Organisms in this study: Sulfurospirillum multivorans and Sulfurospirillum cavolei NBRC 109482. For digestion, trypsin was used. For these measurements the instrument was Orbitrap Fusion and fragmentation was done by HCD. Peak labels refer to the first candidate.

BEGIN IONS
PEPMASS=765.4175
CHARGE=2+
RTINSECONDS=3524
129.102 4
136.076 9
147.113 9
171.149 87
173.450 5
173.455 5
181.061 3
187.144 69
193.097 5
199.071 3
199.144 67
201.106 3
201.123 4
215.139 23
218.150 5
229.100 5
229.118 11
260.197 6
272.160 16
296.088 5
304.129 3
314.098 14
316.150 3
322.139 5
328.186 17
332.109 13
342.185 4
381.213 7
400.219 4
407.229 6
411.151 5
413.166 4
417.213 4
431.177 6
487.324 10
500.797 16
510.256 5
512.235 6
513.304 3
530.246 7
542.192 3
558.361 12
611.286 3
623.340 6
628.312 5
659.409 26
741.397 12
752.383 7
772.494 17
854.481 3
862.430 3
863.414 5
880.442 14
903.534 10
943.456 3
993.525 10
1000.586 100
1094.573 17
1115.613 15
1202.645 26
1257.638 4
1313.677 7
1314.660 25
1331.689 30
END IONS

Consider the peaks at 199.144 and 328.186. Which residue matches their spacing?
Observed difference: 129.042. Matching residue: glutamate (E). Residue mass: 129.043.

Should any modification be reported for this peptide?
No modifications to list.

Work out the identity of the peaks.
1000.59 -> y9, 171.15 -> a2, 199.14 -> b2, 1331.69 -> y12, 659.41 -> y6, 1202.65 -> y11, 1314.66 -> y12-NH3, 328.19 -> b3, 772.49 -> y7, 500.80 -> y9++, 1115.61 -> y10, 314.10 -> int. ESD-H2O, 332.11 -> int. ESD, 558.36 -> y5, 229.12 -> int. VE, 487.32 -> y4, 903.53 -> y8, 147.11 -> y1, 530.25 -> b5, 1313.68 -> y12-H2O, 260.20 -> y2, 512.24 -> b5-H2O, 431.18 -> int. VESD, 628.31 -> int. PMLTAN, 229.10 -> int. PM, 129.10 -> y1-H2O, 400.22 -> int. LTAN, 201.12 -> int. VE-CO, 342.19 -> int. PML, 417.21 -> int. MLTA, 316.15 -> int. VES, 201.11 -> int. PM-CO

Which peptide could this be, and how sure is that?
VVESDPMLTANILK
Probability: 99%
Likely interfering peptide: TLGYTIQELEYAK, 2+, precursor 764.90. Ions: 215.14 -> b2, 218.15 -> y2, 272.16 -> b3, 381.21 -> y3, 510.26 -> y4, 623.34 -> y5, 752.38 -> y6, 880.44 -> y7, 993.53 -> y8, 1094.57 -> y9, 1257.64 -> y10